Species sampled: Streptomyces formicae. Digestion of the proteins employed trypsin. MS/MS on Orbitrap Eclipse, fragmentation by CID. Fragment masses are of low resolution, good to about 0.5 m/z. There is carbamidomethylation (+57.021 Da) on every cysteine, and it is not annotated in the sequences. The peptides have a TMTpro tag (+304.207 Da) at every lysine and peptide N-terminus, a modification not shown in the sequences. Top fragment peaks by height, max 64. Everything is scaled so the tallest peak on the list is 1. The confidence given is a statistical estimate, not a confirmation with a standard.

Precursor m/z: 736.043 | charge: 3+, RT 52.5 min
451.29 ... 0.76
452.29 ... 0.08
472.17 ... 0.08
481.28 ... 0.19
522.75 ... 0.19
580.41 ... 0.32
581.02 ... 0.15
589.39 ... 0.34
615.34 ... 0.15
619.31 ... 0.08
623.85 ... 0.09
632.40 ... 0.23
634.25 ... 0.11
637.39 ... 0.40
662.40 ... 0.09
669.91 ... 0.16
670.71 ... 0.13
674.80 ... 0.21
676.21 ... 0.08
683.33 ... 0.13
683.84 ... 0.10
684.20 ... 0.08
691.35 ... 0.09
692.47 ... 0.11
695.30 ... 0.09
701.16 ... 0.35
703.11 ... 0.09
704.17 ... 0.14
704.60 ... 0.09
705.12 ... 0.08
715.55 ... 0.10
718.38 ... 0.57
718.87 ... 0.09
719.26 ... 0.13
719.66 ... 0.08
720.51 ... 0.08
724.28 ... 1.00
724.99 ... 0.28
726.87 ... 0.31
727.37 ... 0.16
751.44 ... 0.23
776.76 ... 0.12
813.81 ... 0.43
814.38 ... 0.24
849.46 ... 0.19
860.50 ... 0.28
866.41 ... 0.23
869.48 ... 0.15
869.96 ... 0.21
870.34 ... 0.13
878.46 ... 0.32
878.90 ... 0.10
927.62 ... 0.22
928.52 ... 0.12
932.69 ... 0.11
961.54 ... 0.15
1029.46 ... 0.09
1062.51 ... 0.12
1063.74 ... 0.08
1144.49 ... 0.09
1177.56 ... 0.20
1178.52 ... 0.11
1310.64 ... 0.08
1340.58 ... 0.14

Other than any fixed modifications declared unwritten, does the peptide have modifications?
Nope.

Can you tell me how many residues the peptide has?
14 residues long.

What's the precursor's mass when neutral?
Computed: 2205.107 Da. Method: (m/z − 1.00728) × 3.

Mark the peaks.
  451.29 y1 +K
  580.41 y2 +E
  637.39 y3 +G
  751.44 y4 +N
  866.41 y5 +D
  1029.46 y6 +Y
  1144.49 y7 +D
  632.40 b3 +VEV
  860.50 b5 +NN
  961.54 b6 +T
  1062.51 b7 +T
  1177.56 b8 +D
  589.39 b8++
  1340.58 b9 +Y
  813.81 b12++ +DNG
  878.46 b13++ +E
  849.46 y5-NH3
  522.75 b7-H2O++
  869.48 b13-H2O++
  452.29 y1 iso1
  1178.52 b8 iso1

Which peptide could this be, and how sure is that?
VEVNNTTDYDNGEK
Reliability: near certain, 99%

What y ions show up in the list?
y1, y2, y3, y4, y5, y6 and y7.

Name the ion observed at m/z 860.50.
At m/z 860.50: b5, corresponding to the first 5 residues (VEVNN), charge 1+.